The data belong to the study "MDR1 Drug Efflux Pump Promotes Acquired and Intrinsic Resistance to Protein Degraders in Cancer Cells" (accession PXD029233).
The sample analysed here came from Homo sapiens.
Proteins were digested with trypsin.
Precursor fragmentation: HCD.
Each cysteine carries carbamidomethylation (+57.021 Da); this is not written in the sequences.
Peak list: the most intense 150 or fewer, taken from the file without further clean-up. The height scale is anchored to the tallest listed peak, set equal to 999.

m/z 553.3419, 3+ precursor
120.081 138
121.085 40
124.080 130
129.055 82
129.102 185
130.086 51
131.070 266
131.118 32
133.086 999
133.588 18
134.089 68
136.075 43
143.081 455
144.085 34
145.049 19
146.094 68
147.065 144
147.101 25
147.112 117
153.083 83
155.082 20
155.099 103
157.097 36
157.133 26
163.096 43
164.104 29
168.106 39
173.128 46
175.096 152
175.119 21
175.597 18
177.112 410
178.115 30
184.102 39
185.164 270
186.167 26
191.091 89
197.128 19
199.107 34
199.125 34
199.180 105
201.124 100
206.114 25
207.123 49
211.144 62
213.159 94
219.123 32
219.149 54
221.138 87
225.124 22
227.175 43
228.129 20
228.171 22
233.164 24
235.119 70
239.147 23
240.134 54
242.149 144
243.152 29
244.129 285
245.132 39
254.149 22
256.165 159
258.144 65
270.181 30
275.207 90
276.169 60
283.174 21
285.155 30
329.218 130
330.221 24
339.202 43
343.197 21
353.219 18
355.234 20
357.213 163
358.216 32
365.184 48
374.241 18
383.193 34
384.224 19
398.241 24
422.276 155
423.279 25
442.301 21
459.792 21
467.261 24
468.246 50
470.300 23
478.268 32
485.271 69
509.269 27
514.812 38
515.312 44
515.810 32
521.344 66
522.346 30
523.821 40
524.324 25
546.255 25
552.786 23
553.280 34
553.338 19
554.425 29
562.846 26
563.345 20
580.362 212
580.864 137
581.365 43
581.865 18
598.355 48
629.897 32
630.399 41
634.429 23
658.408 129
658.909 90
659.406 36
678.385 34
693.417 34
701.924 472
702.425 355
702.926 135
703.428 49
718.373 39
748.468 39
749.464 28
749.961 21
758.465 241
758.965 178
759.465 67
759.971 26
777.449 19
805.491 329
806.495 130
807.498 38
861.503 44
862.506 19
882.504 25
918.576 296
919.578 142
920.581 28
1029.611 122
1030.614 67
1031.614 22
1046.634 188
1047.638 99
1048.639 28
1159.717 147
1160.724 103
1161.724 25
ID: (carb)-VISGVLQLGNIVFKK 80%; alternatively another sequence or form 20%
Measured neutral mass: 1657.004 Da
Matched peaks:
| m/z | ion |
|---|---|
| 701.924 | y13++ |
| 143.081 | b1 |
| 702.425 | y13++ isotope |
| 805.491 | y7 |
| 918.576 | y8 |
| 244.129 | internal SGV |
| 758.465 | y14++ |
| 580.362 | y10++ |
| 1046.634 | y9 |
| 129.102 | y1-H2O |
| 758.965 | y14++ isotope |
| 357.213 | internal ISGV |
| 256.165 | b2 |
| 422.276 | y3 |
| 1159.717 | y10 |
| 919.578 | y8 isotope |
| 120.081 | imm F |
| 580.864 | y10++ isotope |
| 702.926 | y13++ 2nd isotope |
| 806.495 | y7 isotope |
| 658.408 | y12++ |
| 1029.611 | y9-NH3 |
| 147.112 | y1 |
| 1160.724 | y10 isotope |
| 1047.638 | y9 isotope |
| 275.207 | y2 |
| 658.909 | y12++ isotope |
| 759.465 | y14++ 2nd isotope |
| 1030.614 | y9-NH3 isotope |
| 521.344 | y4 |
| 258.144 | internal ISG |
| 240.134 | internal ISG-H2O |
| 130.086 | y1-NH3 |
| 703.428 | y13++ 3rd isotope |
| 515.312 | y9-NH3++ |
| 581.365 | y10++ 2nd isotope |
| 630.399 | y11++ isotope |
| 523.821 | y9++ |
| 245.132 | internal SGV isotope |
| 748.468 | y6 |
| 807.498 | y7 2nd isotope |
| 659.406 | y12++ 2nd isotope |
| 144.085 | b1 isotope |
| 693.417 | y13-NH3++ |
| 629.897 | y11++ |
| 358.216 | internal ISGV isotope |
| 515.810 | y9-NH3++ isotope |
| 285.155 | internal LGN |
| 522.346 | y4 isotope |
| 270.181 | internal GVL |
| 920.581 | y8 2nd isotope |
| 1048.639 | y9 2nd isotope |
| 759.971 | y14++ 3rd isotope |
| 423.279 | y3 isotope |
| 1161.724 | y10 2nd isotope |
| 524.324 | y9++ isotope |
| 398.241 | internal GVLQ |
| 634.429 | y5 |
| 1031.614 | y9-NH3 2nd isotope |
| 228.171 | a2 |
| 459.792 | y8++ |
| 343.197 | b3 |
| 355.234 | internal LQL |
| 384.224 | internal GNIV |
| 553.338 | prec+++ |
| 581.865 | y10++ 3rd isotope |